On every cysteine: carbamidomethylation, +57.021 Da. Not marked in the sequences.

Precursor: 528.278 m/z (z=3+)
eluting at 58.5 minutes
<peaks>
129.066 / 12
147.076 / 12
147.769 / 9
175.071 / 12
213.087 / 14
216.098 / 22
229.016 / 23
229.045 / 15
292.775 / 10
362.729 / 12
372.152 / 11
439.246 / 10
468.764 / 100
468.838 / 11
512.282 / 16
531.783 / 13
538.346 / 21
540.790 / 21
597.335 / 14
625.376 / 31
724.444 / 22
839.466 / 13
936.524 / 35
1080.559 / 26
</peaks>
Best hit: SSSQLGSPDVSHLIR
Confidence: 99%
Alternatives: none in contention
Modified residues: none
Molecular formula: C66H111N21O24
Theoretical neutral mass: 1581.8111 Da
Bonds covered: 9 of 14
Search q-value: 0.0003
Species: Homo sapiens
Residues whose order the peaks leave open: S3-Q4, H12-R15
Explained peaks: 468.764 y8^2; 936.524 y8; 625.376 y5; 724.444 y6; 216.098 int(SQ); 540.790 y10^2; 538.346 y4; 512.282 y9^2; 213.087 int(PD); 597.335 y11^2; 839.466 y7; 531.783 y10-H2O^2; 147.076 a2; 362.729 y6^2; 175.071 b2; 372.152 b4-H2O

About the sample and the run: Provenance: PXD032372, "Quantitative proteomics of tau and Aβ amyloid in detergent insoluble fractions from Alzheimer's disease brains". Taxonomy: Homo sapiens. Sample details: material: frontal cortex; clinical group: Alzheimer's disease. Cleavage enzyme: trypsin. These are HCD spectra acquired on Orbitrap Eclipse.